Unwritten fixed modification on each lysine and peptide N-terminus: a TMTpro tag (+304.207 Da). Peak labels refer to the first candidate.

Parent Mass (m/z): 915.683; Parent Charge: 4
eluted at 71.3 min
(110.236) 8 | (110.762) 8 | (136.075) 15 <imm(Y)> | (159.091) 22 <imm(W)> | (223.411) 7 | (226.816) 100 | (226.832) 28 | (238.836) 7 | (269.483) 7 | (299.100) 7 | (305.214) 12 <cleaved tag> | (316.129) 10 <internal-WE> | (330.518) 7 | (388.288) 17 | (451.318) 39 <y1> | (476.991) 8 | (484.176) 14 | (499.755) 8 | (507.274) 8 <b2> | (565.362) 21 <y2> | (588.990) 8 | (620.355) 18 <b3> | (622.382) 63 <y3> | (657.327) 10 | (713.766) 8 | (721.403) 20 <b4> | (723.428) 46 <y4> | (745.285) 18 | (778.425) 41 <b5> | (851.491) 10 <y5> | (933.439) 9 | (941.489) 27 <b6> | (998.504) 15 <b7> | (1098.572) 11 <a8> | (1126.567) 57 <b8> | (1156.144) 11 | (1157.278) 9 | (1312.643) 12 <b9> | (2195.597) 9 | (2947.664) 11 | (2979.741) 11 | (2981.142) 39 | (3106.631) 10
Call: SDLTGYGQWEYNFQGNNSEGADAQTGNK
Confidence: good, 90%
Modified residues: only the fixed ones | Formula: C145[13C]14H233N39[15N]4O56 | Theoretical neutral mass: 3658.7057 Da | Matched intensity: 54% | Cleavages seen: 13 of 27 | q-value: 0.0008 | Neutral mass: 3658.703 Da | Stretches of unproven order: S1-D2, E10-A23

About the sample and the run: Digest: trypsin. Instrument for these spectra: Orbitrap Fusion Lumos.